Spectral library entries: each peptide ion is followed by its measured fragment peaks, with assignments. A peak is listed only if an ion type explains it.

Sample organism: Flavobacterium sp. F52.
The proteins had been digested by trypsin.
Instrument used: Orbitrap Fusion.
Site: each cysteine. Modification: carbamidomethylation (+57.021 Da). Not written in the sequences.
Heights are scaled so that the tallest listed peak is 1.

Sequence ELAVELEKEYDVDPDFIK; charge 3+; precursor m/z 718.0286
- 243.136 | 0.071 (b2),
- 310.175 | 0.058 (y5²⁺),
- 314.171 | 0.163 (b3),
- 395.232 | 0.133 (b4-H2O),
- 413.245 | 0.049 (b4),
- 500.273 | 0.071 (int(ELEK)),
- 524.274 | 0.125 (b5-H2O),
- 542.286 | 0.052 (b5),
- 619.344 | 0.818 (y5),
- 684.839 | 0.071 (y11²⁺),
- 734.369 | 0.313 (y6),
- 740.352 | 0.057 (y12-H2O²⁺),
- 749.359 | 0.119 (y12²⁺),
- 805.899 | 0.503 (y13²⁺),
- 806.408 | 0.674 (y13²⁺ M+1),
- 833.437 | 0.102 (y7),
- 861.411 | 0.123 (y14-H2O²⁺),
- 870.422 | 1.000 (y14²⁺),
- 911.452 | 0.068 (y15-NH3²⁺),
- 919.954 | 0.283 (y15²⁺),
- 948.467 | 0.181 (y8),
- 955.474 | 0.778 (y16²⁺),
- 1111.520 | 0.083 (y9)
Probability correct: 99%